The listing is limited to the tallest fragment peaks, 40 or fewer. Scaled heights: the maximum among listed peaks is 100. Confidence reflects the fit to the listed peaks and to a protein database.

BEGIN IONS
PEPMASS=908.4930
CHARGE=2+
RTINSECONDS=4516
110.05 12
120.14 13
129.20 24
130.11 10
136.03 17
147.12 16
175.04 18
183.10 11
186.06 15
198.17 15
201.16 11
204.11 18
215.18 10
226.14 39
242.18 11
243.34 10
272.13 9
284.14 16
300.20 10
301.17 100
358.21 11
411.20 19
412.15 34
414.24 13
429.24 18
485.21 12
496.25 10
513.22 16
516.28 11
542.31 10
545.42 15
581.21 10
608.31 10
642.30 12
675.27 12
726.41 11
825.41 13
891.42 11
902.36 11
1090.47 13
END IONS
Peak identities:
m/z 147.12: y(1) +K
m/z 204.11: y(2) +G
m/z 301.17: y(3) +P
m/z 429.24: y(4) +Q
m/z 542.31: y(5) +I
m/z 726.41: y(7) +AL
m/z 825.41: y(8) +V
m/z 300.20: b(3) +GK(+57.02)G
m/z 414.24: b(4) +N
m/z 513.22: b(5) +V
m/z 642.30: b(6) +E
m/z 1090.47: b(9) +YWV
m/z 186.06: y(2)-18
m/z 284.14: y(3)-17
m/z 411.20: y(4)-18
m/z 412.15: y(4)-17
m/z 226.14: b(2)-17
m/z 496.25: b(5)-17
m/z 215.18: a(2)
m/z 272.13: a(3)
m/z 485.21: a(5)
m/z 136.03: imm(Y)
Peptide: GK(+57.02)GNVEYWVALIQPGK
Confidence: low
Could also be: (+57.02)-GKGNVEYWVALIQPGK - very low
Localization is not certain.

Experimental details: organism=Salmonella phage SPN3US. Sample conditions: material: cells; medium: M9CA medium with glucose. For digestion, trypsin was used. Measured on Orbitrap Fusion Lumos. Fragment m/z values are accurate only to about 0.5.